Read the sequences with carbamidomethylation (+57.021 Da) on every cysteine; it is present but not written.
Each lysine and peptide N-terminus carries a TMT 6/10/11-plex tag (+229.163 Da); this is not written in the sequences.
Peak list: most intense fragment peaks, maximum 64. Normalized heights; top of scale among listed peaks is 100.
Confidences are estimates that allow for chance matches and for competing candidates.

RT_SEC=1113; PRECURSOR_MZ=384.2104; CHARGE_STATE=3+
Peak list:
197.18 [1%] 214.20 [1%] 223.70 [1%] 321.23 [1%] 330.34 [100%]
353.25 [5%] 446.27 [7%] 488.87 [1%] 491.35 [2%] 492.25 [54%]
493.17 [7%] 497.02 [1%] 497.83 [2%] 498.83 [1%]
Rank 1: FDGRPSSR
Conf.: 90%
Elemental formula: C46[13C]4H80N15[15N]O15
Theoretical neutral mass: 1149.6094 Da
Error: +0.0 ppm
Intensity explained: 93%
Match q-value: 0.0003
Protein's organism: Homo sapiens
Observed mass: 1149.609 Da
Order not fixed by the main ion series: F1-D2, G3-R4, P5-R8
Marked peaks: 446.27 y4, 330.34 y6(2+) +GR, 492.25 b2 +FD, 353.25 b4(2+) +GR, 493.17 b2+i

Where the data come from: The sample analysed here came from Homo sapiens. The sample: fraction: 18. Proteins were proteolysed with trypsin. Fragmentation by CID; spectra measured on Orbitrap Fusion Lumos. Expect fragment mass errors of up to 0.5 m/z.